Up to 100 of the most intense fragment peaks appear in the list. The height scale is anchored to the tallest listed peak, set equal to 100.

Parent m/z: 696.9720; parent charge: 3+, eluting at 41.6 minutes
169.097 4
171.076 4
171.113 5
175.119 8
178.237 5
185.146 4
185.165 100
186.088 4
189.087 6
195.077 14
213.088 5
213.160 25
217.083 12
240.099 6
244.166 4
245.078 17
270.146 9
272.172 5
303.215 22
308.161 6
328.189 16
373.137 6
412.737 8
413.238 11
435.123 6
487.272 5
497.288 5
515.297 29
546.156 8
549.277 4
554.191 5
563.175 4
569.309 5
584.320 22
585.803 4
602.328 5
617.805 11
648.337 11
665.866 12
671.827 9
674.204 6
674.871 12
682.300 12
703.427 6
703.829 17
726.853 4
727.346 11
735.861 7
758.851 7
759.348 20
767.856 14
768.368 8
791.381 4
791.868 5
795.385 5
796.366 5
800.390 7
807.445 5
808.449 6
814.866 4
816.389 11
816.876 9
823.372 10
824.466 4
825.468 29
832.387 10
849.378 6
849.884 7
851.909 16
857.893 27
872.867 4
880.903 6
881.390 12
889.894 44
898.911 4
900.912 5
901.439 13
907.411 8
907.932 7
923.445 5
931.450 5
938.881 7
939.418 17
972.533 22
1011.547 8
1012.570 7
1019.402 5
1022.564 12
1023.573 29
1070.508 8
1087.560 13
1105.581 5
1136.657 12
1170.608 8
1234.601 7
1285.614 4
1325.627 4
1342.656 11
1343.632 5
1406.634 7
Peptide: IVDEQGDM(+15.99)DFQIS(+79.97)PDRK (secure, 99%)
Mods: oxidation on M8 and phosphorylation on S13
Species: Mus musculus
Measured neutral mass: 2087.894 Da
Fragment annotation:
185.165	a2
186.088	int. QG
213.088	int. PD
213.160	b2
217.083	int. DE-CO
245.078	int. DE
303.215	y2
328.189	b3
373.137	int. DEQ
413.238	y7-H3PO4++
435.123	int. GDM(+15.99)D
497.288	y4-H2O
515.297	y4
584.320	y5-H3PO4
617.805	y10-H3PO4++
682.300	y5
703.829	y12-H3PO4++
767.856	y13-H3PO4++
795.385	y6
825.468	y7-H3PO4
832.387	y14-H3PO4++
872.867	y14-NH3++
889.894	y15-H3PO4++
923.445	y7
938.881	y15++
939.418	y16-H3PO4++
972.533	y8-H3PO4
1019.402	b9
1070.508	y8
1087.560	y9-H3PO4
1234.601	y10-H3PO4
1406.634	y12-H3PO4

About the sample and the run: Sample organism: Mus musculus. Experimental condition: strain: C57; material: sensorimotor cortex homogenate; treatment: monomeric alpha-synuclein (control); time: 3 months post-injection; extract: phosphopeptide enrichment (PolyMAC). Proteolytic enzyme: trypsin. The fragmentation method was HCD, and the measurements were made on Orbitrap Fusion Lumos.